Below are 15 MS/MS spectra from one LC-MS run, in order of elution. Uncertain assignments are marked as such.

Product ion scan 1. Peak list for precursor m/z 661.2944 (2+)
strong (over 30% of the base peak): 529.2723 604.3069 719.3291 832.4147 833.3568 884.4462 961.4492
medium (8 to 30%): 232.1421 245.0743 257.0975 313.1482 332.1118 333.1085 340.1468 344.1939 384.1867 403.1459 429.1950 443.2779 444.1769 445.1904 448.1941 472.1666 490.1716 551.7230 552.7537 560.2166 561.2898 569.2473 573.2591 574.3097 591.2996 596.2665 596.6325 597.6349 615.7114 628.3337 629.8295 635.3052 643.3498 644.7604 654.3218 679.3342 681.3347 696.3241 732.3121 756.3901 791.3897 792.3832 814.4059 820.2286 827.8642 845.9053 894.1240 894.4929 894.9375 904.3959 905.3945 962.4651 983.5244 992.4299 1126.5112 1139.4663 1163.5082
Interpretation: SASDELDDSQVR
Confidence: 90%
Chemical formula: C51H84N16O25 | Theoretical neutral mass: 1320.5794 Da | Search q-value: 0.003 | Observed mass: 1320.574 Da | Cleavage: one end was not made by the enzyme | Residues whose order the peaks leave open: S1-A2, S3-D4, D8-R12
Ion assignments:
ion	m/z
internal ASDE	403.1459
internal SDEL	445.1904
b5-H2O	472.1666
b5	490.1716
y10-H2O 2+	573.2591
y5	604.3069
y6	719.3291
y7-H2O	814.4059
y7	832.4147
y8	961.4492
y10	1163.5082

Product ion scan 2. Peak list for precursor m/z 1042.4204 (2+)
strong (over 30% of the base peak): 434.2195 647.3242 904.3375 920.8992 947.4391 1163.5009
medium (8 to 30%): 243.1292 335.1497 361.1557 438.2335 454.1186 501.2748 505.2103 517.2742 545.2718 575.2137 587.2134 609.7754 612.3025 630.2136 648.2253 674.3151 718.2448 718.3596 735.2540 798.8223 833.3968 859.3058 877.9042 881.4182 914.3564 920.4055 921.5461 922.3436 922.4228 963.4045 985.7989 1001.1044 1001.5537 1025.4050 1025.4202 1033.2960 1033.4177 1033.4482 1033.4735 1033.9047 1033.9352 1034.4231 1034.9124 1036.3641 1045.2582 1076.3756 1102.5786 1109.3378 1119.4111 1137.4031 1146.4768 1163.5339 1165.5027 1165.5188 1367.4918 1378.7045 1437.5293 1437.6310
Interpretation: GTVC[Carbamidomethyl]DDSWDTNDANVVC[Carbamidomethyl]R
Confidence: 99%
Chemical formula: C82H126N26O34S2 | Theoretical neutral mass: 2082.8371 Da | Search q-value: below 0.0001 | Observed mass: 2082.826 Da | Cleavage: one end was not made by the enzyme | Residues whose order the peaks leave open: G1-T2, V3-D6, N14-V15, C17-R18
Ion assignments:
ion	m/z
y2	335.1497
internal TVC[Carbamidomethyl]	361.1557
y3	434.2195
b6-H2O	630.2136
y5	647.3242
b6	648.2253
y6	718.3596
b7	735.2540
y7	833.3968
y8	947.4391
y16 2+	963.4045
p-H2O 2+	1033.4177
p-NH3 2+	1033.9047
b9	1036.3641
b10-H2O	1119.4111
b10	1137.4031
y10-NH3	1146.4768
y10	1163.5009
b13	1437.5293

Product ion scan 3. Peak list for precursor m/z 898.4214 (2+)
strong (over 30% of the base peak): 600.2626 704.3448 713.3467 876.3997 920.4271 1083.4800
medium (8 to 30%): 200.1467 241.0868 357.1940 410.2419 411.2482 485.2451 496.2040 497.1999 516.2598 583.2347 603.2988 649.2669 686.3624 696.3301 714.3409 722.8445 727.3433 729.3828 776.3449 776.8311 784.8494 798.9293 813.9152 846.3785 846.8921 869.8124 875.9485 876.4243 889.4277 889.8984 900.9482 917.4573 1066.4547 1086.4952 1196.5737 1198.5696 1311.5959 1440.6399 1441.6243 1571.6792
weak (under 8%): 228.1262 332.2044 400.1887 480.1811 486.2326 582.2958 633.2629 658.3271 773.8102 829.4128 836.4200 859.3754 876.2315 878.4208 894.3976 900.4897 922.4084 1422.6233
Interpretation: NLQEDIYSETSGHFR
Confidence: 99%
Chemical formula: C77H114N22O28 | Theoretical neutral mass: 1794.8173 Da | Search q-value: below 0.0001 | Observed mass: 1794.828 Da | Cleavage: one end was not made by the enzyme | Residues whose order the peaks leave open: N1-L2, S8-E9, G12-R15
Ion assignments:
ion	m/z
y4	516.2598
b5-NH3	583.2347
b5	600.2626
y5	603.2988
b6-NH3	696.3301
y6	704.3448
b6	713.3467
y13-NH3 2+	776.3449
y13 2+	784.8494
b7-NH3	859.3754
b7	876.3997
p-NH3 2+	889.8984
y8	920.4271
y9-NH3	1066.4547
y9	1083.4800
y10	1196.5737
y11	1311.5959
y12-H2O	1422.6233
y12	1440.6399

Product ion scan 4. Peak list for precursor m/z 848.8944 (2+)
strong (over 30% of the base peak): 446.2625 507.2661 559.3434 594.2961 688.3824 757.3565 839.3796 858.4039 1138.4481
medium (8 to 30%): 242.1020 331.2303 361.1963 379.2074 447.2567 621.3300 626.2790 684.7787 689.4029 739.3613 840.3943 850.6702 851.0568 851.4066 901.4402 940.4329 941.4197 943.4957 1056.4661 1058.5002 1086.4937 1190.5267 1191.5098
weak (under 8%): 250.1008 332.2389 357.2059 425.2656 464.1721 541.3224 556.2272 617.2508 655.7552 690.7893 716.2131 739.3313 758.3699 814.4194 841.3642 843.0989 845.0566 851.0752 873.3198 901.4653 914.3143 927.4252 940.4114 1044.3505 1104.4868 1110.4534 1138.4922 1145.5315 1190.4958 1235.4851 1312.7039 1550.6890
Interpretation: HQIQSYTC[Trioxidation]EIDALK
Confidence: 90%
Chemical formula: C71H113N19O27S | Theoretical neutral mass: 1695.7774 Da | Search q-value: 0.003 | Observed mass: 1695.774 Da | Residues whose order the peaks leave open: H1-I3, A12-L13
Ion assignments:
ion	m/z
y3	331.2303
b3-H2O	361.1963
b3	379.2074
y4	446.2625
b4	507.2661
y5	559.3434
b5	594.2961
b10 2+	626.2790
y6	688.3824
b6-H2O	739.3613
b6	757.3565
y7	839.3796
p-NH3 2+	840.3943
b7	858.4039
y8	940.4329
a9	1110.4534
b9	1138.4481
y10	1190.5267
b13	1550.6890

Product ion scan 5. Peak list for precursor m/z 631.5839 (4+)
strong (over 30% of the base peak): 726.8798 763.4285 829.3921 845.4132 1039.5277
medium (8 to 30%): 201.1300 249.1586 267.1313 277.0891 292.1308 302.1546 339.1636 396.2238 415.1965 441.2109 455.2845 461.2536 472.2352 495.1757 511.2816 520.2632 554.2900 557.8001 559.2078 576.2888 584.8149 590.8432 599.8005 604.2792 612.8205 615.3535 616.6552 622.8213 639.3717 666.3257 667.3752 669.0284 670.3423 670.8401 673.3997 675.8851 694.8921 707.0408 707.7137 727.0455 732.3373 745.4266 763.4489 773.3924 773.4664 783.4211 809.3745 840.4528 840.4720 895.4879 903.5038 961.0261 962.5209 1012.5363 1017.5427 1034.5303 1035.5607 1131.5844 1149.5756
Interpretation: LYQPTGGQLLLDGKPLPQYEHR
Confidence: 99%
Chemical formula: C115H179N31O33 | Theoretical neutral mass: 2522.3282 Da | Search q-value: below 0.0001 | Observed mass: 2522.306 Da | Cleavage: one end was not made by the enzyme | Residues whose order the peaks leave open: L1-Q3, P4-T5, G6-Q8, G13-K14, P15-L16, E20-R22
Ion assignments:
ion	m/z
a2	249.1586
y6 2+	415.1965
y3	441.2109
internal LLLD	455.2845
y8 2+	520.2632
internal PTGGQL	554.2900
y4	604.2792
y10 2+	612.8205
y11 2+	670.3423
y11 2+ 13C	670.8401
y19 3+	707.0408
y12 2+	726.8798
y5	732.3373
y13 2+	783.4211
y6	829.3921
b8	845.4132
y15-NH3 2+	895.4879
y17 2+	961.0261
y8	1039.5277

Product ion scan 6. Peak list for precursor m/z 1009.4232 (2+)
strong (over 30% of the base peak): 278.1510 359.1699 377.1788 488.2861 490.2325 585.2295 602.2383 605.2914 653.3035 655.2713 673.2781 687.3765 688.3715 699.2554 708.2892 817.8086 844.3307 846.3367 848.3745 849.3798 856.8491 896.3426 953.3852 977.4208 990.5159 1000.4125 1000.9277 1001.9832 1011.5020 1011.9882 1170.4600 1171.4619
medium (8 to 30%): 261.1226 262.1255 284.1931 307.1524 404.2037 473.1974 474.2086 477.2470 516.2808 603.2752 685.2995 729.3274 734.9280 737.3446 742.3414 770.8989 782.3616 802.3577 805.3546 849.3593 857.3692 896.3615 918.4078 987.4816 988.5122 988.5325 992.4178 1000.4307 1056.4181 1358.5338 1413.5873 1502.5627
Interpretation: LLGTMSGC[Carbamidomethyl]AADC[Carbamidomethyl]QYWER
Confidence: 99%
Chemical formula: C84H128N24O28S3 | Theoretical neutral mass: 2016.8492 Da | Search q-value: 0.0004 | Observed mass: 2016.832 Da | Cleavage: one end was not made by the enzyme | Residues whose order the peaks leave open: T4-M5, C8-A10, D11-Q13, W15-R17
Ion assignments:
ion	m/z
b3	284.1931
a5	488.2861
y3	490.2325
b5	516.2808
y4	653.3035
y11-H2O 2+	699.2554
y11 2+	708.2892
b8-H2O	802.3577
y15 2+	896.3426
p-H2O 2+	1000.4307
p-NH3 2+	1000.9277
y7	1056.4181
y10	1358.5338
y12	1502.5627

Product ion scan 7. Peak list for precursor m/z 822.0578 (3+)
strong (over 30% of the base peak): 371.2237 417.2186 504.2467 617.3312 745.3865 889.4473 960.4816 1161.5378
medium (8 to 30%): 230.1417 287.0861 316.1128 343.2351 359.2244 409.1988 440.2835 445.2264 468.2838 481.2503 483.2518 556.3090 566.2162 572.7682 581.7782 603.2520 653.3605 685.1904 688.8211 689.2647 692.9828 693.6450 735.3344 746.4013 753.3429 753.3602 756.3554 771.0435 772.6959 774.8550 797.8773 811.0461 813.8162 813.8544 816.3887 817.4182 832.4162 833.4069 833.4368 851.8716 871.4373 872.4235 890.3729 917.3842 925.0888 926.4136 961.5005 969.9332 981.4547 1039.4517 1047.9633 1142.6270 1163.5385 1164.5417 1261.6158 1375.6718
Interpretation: ISGLPQGYDTEVDEAGSQLSGGQR
Confidence: 90%
Chemical formula: C102H162N30O41 | Theoretical neutral mass: 2463.1514 Da | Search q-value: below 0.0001 | Observed mass: 2463.152 Da | Cleavage: one end was not made by the enzyme | Residues whose order the peaks leave open: I1-L4, Q6-G7, Y8-E11, V12-E14, G21-R24
Ion assignments:
ion	m/z
internal DEA	316.1128
a4	343.2351
b4	371.2237
y4	417.2186
a5	440.2835
y9 2+	445.2264
b5	468.2838
y5	504.2467
y6	617.3312
b7	653.3605
y7	745.3865
p-NH3 3+	816.3887
y8	832.4162
y9-H2O	871.4373
y9-NH3	872.4235
y9	889.4473
y18-NH3 2+	926.4136
y10	960.4816
b11	1161.5378

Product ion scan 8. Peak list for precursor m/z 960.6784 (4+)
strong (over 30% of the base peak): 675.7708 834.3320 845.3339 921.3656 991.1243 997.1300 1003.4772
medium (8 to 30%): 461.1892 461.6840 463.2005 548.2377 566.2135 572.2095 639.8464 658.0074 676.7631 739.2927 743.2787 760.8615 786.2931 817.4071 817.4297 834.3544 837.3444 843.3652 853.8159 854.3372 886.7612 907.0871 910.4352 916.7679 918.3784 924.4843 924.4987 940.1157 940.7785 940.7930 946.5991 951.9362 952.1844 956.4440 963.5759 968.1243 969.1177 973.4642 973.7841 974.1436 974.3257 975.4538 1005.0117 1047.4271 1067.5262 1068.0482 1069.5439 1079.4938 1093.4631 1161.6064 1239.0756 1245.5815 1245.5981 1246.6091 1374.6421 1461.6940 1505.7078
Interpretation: LSAHTHTLSLTDINELVC[Carbamidomethyl]GAP[Oxidation]GDAPC[Carbamidomethyl]ATSPC[Carbamidomethyl]GGAGC[Carbamidomethyl]R
Confidence: 35%
Also possible: other, 65%
Observed mass: 3838.684 Da
Ion assignments:
ion	m/z
y9 2+	461.1892
y4	463.2005
y13 2+	675.7708
b15 2+	817.4071
y8	834.3320
y17-NH3 2+	845.3339
y9	921.3656
b27 3+	940.1157
p-NH3 4+	956.4440
b28 3+	973.7841
y21 2+	1047.4271
b20 2+	1067.5262
y11	1093.4631
b24 2+	1245.5981

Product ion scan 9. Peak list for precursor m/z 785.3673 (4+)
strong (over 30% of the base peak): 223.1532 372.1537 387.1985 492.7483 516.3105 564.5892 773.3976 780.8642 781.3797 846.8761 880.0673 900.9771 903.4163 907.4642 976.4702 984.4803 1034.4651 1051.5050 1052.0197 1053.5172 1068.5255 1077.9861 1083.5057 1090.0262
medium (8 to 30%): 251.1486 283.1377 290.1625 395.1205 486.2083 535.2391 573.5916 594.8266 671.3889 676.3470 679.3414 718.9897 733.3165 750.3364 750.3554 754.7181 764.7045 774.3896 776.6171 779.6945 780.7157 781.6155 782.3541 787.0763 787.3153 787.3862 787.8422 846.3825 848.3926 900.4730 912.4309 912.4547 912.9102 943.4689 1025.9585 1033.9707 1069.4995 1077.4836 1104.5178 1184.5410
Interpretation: ESAEAFHNLHPAC[Carbamidomethyl]VQLFDSPNPC[Carbamidomethyl]IDIR isolated at M+1
Confidence: 40%
Also possible: ESAEAFHN[Deamidated]LHPAC[Carbamidomethyl]VQLFDSPNPC[Carbamidomethyl]IDIR, 35%; ESAEAFHNLHPAC[Carbamidomethyl]VQ[Deamidated]LFDSPNPC[Carbamidomethyl]IDIR, 15%
Either deamidation, or the instrument picked a heavier isotope.
Observed mass: 3137.440 Da (M+1 peak)
Ion assignments, assuming the first:
ion	m/z
y6 2+	387.1985
y8 2+	492.7483
y4	516.3105
b15 3+	564.5892
y5	676.3470
y6	773.3976
p-NH3 4+	780.8642
b14 2+	782.3541
b15 2+	846.3825
b17 2+	976.4702
y8	984.4803
b18 2+	1033.9707
b18 2+ 13C	1034.4651
y9-H2O	1053.5172
b19 2+	1077.4836
b19 2+ 13C	1077.9861

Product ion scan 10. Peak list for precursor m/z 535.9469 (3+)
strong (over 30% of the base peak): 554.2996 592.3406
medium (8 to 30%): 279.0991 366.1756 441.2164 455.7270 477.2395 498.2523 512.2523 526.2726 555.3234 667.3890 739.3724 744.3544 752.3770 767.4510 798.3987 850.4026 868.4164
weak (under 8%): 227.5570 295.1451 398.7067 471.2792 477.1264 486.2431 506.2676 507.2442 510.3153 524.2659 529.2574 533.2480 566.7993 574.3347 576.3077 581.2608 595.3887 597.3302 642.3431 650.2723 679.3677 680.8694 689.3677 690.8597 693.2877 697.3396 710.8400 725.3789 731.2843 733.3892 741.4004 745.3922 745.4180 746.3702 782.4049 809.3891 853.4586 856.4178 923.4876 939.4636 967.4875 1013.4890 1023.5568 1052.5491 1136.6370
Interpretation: LDHLLC[Carbamidomethyl]WLLEHR isolated at M+1
Confidence: 99%
Chemical formula: C73H113N21O18S | Theoretical neutral mass: 1603.8293 Da | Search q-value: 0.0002 | Observed mass: 1604.819 Da (M+1 peak) | Residues whose order the peaks leave open: D2-H3, E10-R12
Ion assignments:
ion	m/z
y2-NH3	295.1451
b3	366.1756
y3	441.2164
y7-H2O 2+	498.2523
y7 2+	507.2442
b8 2+	526.2726
y4	554.2996
b5-H2O	574.3347
b5	592.3406
y5	667.3890
y11 2+	746.3702
b6	752.3770
y6	853.4586
y7	1013.4890

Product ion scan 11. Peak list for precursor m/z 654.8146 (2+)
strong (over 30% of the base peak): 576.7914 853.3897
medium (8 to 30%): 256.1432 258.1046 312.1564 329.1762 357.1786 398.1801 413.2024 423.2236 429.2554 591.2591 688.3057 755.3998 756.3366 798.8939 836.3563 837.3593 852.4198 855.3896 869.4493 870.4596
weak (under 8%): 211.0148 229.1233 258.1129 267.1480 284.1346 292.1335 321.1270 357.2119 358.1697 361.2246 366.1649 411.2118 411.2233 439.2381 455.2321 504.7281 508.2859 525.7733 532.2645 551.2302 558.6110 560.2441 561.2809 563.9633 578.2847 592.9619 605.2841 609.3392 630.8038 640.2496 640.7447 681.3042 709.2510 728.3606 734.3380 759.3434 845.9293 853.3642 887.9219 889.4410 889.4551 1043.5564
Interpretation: AGEVVPPAMYQF
Confidence: 80%
Also possible: other, 20%
Observed mass: 1307.615 Da
Ion assignments:
ion	m/z
b3	258.1046
b4	357.1786
internal PAMYQ	591.2591
internal PPAMYQ	688.3057
y6	756.3366
y7-NH3	836.3563
b9	852.4198
y7	853.3897

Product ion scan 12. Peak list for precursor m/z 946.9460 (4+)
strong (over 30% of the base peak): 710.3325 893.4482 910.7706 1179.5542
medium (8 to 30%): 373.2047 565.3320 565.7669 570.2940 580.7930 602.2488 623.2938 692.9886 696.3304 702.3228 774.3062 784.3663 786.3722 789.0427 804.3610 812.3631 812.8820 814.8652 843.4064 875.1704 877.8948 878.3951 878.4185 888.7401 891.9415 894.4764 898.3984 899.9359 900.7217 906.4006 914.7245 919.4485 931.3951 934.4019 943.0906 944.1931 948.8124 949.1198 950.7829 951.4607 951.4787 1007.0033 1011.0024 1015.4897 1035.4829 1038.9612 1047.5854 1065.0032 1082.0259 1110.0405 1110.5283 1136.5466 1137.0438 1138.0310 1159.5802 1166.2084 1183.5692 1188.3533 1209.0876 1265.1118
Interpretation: unknown
Observed mass: 3783.755 Da

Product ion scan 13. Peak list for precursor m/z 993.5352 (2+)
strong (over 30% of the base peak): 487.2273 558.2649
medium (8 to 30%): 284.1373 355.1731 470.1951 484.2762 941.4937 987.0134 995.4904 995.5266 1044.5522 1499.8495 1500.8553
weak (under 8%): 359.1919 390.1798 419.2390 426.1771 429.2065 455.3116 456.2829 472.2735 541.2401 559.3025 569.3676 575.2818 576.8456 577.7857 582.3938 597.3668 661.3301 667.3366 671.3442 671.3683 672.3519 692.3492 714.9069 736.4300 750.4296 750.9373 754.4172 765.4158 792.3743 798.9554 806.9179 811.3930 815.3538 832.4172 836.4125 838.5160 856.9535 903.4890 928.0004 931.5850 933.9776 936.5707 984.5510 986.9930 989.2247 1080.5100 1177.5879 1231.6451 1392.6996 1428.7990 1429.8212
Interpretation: VGLAIKPGTSVEYLAPWAN
Confidence: 85%
Also possible: other, 15%
Chemical formula: C93H144N22O26 | Theoretical neutral mass: 1985.0622 Da | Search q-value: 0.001 | Observed mass: 1985.056 Da | Cleavage: one end was not made by the enzyme | Residues whose order the peaks leave open: V1-K6, P7-E12, W17-N19
Ion assignments:
ion	m/z
internal PW	284.1373
internal APW	355.1731
y3	390.1798
y4-NH3	470.1951
y4	487.2273
y5-NH3	541.2401
y5	558.2649
b12 2+	576.8456
b6	582.3938
y6	671.3442
b14 2+	714.9069
b15 2+	750.4296
b15 2+ 13C	750.9373
b16 2+	798.9554
p-H2O 2+	984.5510
b14	1428.7990
b15	1499.8495
b15 13C	1500.8553

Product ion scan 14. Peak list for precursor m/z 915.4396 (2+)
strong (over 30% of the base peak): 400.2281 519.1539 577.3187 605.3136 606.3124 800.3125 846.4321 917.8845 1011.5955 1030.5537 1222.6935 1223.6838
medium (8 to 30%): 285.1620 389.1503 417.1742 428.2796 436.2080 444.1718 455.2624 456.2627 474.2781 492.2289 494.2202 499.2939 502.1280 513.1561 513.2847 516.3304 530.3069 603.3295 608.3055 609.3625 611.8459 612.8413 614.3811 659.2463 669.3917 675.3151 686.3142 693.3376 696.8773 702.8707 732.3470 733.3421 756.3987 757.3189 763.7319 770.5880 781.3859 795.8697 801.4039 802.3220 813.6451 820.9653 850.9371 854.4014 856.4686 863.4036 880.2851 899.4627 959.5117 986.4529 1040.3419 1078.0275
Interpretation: NEC[Carbamidomethyl]DPALALLSDYVLH
Confidence: 65%
Also possible: other, 35%
Observed mass: 1828.865 Da
Ion assignments:
ion	m/z
b4-NH3	502.1280
b4	519.1539
y6	733.3421
b7	800.3125
y7	846.4321
y8	959.5117
y9	1030.5537

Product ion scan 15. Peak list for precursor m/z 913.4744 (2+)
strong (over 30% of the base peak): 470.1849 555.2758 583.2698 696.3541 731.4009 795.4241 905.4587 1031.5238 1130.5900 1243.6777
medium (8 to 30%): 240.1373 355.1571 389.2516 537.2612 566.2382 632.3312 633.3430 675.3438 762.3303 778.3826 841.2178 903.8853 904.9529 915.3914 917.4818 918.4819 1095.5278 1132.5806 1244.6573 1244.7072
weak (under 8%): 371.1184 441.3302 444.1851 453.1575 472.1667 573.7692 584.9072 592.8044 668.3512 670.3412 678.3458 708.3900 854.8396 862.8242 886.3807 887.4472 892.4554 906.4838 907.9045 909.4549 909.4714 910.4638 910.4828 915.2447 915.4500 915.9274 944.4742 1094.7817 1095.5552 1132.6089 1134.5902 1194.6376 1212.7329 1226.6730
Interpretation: [Delta:H(2)C(2)]-VNDDIIVNWVNETLR
Confidence: 90%
Theoretical neutral mass: 1824.9370 Da | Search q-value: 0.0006 | Observed mass: 1824.934 Da | Residues whose order the peaks leave open: V1-N2, N11-E12, T13-R15
Ion assignments:
ion	m/z
b2	240.1373
b3	355.1571
y3	389.2516
b4-NH3	453.1575
b4	470.1849
a5	555.2758
b5-NH3	566.2382
b5	583.2698
y5	632.3312
b6-H2O	678.3458
b6	696.3541
y6	731.4009
b7	795.4241
b8-NH3	892.4554
p-NH3 2+	904.9529
b8	909.4714
y7	917.4818
y8	1031.5238
b9	1095.5552
y9	1130.5900
y10-NH3	1226.6730
y10	1243.6777

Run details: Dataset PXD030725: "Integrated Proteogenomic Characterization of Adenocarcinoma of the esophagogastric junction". The sample comes from Homo sapiens. For digestion, trypsin was used. Instrument | autoflex.